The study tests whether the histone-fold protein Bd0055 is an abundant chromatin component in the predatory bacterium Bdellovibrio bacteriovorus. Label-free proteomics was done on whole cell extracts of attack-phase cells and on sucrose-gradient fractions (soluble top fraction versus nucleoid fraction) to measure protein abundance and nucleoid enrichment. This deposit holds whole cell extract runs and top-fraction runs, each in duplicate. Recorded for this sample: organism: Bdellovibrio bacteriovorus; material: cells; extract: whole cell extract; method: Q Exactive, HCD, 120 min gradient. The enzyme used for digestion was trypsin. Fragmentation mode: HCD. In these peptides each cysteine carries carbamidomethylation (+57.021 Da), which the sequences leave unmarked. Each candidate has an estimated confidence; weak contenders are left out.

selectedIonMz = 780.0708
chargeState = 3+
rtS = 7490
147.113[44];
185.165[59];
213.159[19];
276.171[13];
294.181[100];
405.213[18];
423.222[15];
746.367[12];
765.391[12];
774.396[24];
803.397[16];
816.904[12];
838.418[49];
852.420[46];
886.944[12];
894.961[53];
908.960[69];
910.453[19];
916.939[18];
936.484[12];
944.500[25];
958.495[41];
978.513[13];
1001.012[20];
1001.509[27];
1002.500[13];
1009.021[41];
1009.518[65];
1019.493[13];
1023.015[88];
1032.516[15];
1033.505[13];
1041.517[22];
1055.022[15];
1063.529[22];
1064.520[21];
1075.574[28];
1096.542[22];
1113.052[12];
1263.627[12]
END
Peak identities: 147.11 y1; 294.18 y2; 423.22 y3; 978.51 y10; 1075.57 y11; 1063.53 y20(2+); 1113.05 y21(2+); 213.16 b2; 1263.63 b11; 276.17 y2-H2O; 405.21 y3-H2O; 1055.02 y20-NH3(2+); 185.17 a2; 774.40 precursor-NH3(3+)
Matches:
  LVNENVQTTLIPAGGSAIVEFK + a calcium ion in place of two protons (+37.947 Da) (site open) (prob. 40%)
  none of these (prob. 60%)
Observed mass: 2337.191 Da